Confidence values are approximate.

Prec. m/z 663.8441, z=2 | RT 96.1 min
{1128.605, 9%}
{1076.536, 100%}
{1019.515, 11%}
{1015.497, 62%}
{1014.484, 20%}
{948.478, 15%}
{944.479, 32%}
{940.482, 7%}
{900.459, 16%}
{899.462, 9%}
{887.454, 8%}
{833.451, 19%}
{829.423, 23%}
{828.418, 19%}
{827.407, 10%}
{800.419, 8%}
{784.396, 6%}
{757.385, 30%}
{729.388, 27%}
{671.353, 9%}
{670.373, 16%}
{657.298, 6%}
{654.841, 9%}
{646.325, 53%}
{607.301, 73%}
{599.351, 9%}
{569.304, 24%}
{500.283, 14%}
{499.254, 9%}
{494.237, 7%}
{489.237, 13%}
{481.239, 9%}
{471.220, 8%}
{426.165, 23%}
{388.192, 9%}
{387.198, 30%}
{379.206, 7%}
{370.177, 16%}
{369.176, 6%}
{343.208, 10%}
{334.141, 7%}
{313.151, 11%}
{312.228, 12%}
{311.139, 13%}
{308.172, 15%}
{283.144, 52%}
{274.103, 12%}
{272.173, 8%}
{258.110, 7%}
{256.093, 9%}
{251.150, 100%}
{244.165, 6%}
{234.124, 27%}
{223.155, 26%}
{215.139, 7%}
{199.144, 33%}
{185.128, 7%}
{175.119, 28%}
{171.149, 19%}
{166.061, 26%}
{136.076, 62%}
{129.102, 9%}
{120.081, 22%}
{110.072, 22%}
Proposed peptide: LHGADYAVIPDR [firm, 99%]
Chemical formula: C59H91N17O18 | Calculated mass: 1325.6728 Da | Share of listed intensity explained: 43% | Backbone bonds with an ion: 10 of 11 | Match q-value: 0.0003
Peaks accounted for: 110.072: imm. H, 136.076: imm. Y, 175.119: y1, 223.155: a2, 251.150: b2, 308.172: b3, 379.206: b4, 387.198: y3, 494.237: b5, 500.283: y4, 599.351: y5, 607.301: y11^2+, 654.841: p-H2O^2+, 657.298: b6, 827.407: b8, 833.451: y7, 940.482: b9, 948.478: y8, 1019.515: y9, 1076.536: y10

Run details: Digest: trypsin. Note that the data were acquired on Q Exactive with HCD fragmentation.